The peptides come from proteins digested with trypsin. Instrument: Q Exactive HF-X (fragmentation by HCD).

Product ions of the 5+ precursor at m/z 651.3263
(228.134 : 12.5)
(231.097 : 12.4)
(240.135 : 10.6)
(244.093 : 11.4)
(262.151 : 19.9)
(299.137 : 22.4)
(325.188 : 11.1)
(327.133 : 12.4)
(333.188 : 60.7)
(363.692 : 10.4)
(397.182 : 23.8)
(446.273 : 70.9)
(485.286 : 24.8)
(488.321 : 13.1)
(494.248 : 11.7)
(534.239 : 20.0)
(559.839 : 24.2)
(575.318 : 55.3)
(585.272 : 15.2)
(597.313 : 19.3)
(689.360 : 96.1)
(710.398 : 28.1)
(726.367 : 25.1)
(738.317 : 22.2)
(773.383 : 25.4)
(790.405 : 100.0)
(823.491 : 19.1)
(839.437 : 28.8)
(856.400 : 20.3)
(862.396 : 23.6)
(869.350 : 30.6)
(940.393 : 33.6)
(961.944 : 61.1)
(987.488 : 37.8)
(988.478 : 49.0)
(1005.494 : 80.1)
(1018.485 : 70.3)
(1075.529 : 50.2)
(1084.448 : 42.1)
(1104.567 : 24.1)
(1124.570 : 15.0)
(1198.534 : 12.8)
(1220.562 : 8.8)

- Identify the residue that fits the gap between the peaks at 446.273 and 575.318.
  Peak-to-peak difference 129.045; matches glutamate (E), residue mass 129.043.

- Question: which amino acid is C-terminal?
  Arginine [R].

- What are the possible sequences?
  SAQEHQGMASGLEGTARPNILVSQTNELASR
P(correct): 99%

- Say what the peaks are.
  228.134 internal-NI, 244.093 internal-NE, 262.151 y2, 325.188 internal-PNI, 333.188 y3, 446.273 y4, 494.248 y9-H2O 2+, 575.318 y5, 689.360 y6, 738.317 b7, 773.383 y7-NH3, 790.405 y7, 856.400 b17 2+, 869.350 b8, 940.393 b9, 961.944 b19 2+, 987.488 y9-H2O, 988.478 y9-NH3, 1005.494 y9, 1018.485 b20 2+, 1084.448 b11, 1104.567 y10, 1124.570 b22 2+

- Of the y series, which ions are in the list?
  y2, y3, y4, y5, y6, y7, y9 and y10.

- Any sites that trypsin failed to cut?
  Missed sites: 0.